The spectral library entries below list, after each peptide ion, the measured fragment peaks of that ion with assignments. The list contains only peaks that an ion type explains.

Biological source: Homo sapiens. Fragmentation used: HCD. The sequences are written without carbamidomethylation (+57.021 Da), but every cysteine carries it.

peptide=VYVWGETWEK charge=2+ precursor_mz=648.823
129.103; 103 [y1-H2O]
130.087; 45 [y1-NH3]
136.077; 999 [immonium Y]
147.114; 71 [y1]
159.093; 181 [immonium W]
235.145; 939 [a2]
258.145; 47 [y2-H2O]
263.141; 670 [b2]
276.157; 64 [y2]
286.157; 51 [internal-VW]
288.134; 48 [internal-TW]
316.130; 46 [internal-WE]
362.210; 56 [b3]
373.155; 34 [internal-WGE]
417.177; 17 [internal-ETW]
462.238; 121 [y3]
563.286; 153 [y4]
692.327; 44 [y5]
749.349; 427 [y6]
917.421; 32 [y7-H2O]
935.431; 514 [y7]
1034.502; 339 [y8]
1197.566; 44 [y9]
Match confidence: secure, 99%